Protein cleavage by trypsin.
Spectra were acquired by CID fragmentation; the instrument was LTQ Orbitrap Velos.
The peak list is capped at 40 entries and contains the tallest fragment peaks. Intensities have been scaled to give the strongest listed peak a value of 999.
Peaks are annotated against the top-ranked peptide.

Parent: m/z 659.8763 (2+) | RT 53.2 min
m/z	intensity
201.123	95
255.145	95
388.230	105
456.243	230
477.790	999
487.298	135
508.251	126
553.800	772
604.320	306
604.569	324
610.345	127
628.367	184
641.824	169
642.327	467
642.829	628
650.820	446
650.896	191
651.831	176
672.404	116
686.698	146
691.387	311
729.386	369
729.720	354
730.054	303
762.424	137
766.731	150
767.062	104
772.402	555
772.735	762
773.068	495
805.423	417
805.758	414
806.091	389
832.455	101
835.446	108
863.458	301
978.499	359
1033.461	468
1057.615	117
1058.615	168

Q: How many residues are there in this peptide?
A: Residues: 12.

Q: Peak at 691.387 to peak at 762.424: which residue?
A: Spacing 71.037 -> alanine (A), residue mass 71.037.

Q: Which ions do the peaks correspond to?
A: 388.230 y3, 487.298 y4, 691.387 y6, 762.424 y7, 978.499 y9, 553.800 y10 2+, 610.345 y11 2+, 628.367 b6, 832.455 b8

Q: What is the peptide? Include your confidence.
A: VLKDTAGFVVNR
Estimated confidence: 0.99
Could also be: none found

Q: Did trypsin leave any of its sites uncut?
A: Total missed: 1 (after K3).